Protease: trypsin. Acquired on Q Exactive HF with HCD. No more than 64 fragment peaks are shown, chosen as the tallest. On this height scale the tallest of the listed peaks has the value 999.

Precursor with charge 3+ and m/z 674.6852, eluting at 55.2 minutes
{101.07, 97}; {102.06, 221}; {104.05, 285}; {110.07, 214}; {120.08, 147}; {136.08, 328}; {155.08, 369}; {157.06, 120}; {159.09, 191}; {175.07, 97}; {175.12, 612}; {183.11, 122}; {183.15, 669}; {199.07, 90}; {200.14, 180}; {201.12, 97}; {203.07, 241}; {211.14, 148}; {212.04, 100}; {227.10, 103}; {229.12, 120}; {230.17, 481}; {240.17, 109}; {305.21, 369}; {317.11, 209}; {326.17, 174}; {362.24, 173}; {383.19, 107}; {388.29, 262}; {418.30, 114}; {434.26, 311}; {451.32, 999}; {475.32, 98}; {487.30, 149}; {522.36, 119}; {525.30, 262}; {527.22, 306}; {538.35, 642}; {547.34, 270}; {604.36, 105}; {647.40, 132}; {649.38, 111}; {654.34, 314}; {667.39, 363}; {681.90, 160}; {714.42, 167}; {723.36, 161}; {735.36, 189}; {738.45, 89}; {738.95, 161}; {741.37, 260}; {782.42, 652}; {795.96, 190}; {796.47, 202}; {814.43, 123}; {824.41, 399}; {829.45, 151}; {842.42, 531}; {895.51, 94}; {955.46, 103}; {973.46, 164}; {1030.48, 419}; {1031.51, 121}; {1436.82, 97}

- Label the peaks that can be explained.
  y1 +K(+304.21)	451.32
y2 +S	538.35
y3 +E	667.39
y4 +D	782.42
y5 +I	895.51
b1 +(+304.21)-G	362.24
b2 +Y	525.30
b3 +E	654.34
b4 +S	741.37
b5 +T	842.42
b6 +M	973.46
b7 +G	1030.48
y3-H2O	649.38
b4-H2O	723.36
b5-H2O	824.41
int(GP)	155.08
int(PI-CO)	183.15
int(ID-CO)	201.12
int(PI)	211.14
int(ID)	229.12
int(PID)	326.17
int(GPID)	383.19
Imm-E	102.06
Imm-M	104.05
Imm-Y	136.08
whole tag	305.21

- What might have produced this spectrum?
  (+304.21)-GYESTMGPIDESK(+304.21)
Confidence: 99%

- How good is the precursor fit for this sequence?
  The deviation from the calculated m/z of 674.6830 is +3.2 ppm.